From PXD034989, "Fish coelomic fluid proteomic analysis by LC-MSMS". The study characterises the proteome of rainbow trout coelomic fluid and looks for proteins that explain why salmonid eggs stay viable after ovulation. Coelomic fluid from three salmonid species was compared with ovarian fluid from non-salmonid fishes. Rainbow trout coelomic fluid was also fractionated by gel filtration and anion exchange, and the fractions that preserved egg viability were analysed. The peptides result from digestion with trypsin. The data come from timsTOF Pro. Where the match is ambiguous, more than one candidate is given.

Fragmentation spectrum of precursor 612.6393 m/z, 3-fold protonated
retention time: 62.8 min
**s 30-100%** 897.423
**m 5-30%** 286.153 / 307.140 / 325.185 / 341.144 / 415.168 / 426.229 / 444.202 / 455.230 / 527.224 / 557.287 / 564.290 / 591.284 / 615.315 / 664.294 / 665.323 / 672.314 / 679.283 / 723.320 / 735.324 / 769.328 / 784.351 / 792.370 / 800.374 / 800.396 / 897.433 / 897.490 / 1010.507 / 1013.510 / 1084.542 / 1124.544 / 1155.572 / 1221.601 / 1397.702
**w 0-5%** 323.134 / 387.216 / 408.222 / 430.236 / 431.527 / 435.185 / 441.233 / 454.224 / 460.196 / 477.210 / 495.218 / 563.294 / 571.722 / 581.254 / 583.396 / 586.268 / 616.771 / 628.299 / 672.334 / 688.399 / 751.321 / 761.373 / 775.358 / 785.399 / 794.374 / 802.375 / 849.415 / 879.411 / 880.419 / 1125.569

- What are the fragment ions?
  307.14 y2, 444.20 y3, 557.29 y4, 672.31 y5, 800.37 y6, 897.42 y7, 1010.51 y8, 1124.54 y9, 1221.60 y10, 615.32 b5, 879.41 y7-H2O, 323.13 int EPN-H2O, 325.19 int PNI, 341.14 int EPN, 527.22 int WEPN, 591.28 int PQDIH, 665.32 int PNIPQD, 751.32 int PQDIHC[Carbamidomethyl], 880.42 y7-H2O+i

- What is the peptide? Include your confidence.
  SLVWEPNIPQDIHC[Carbamidomethyl]K
Estimated probability: 99%

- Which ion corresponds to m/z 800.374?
  m/z: 800.374 | Ion: y6 | Description: the last 6 residues (QDIHCK), charge 1+

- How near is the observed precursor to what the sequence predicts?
  Theoretical m/z 612.6418; mass error -4.1 ppm.

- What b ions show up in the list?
  b5.

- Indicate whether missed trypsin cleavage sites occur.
  Zero missed sites.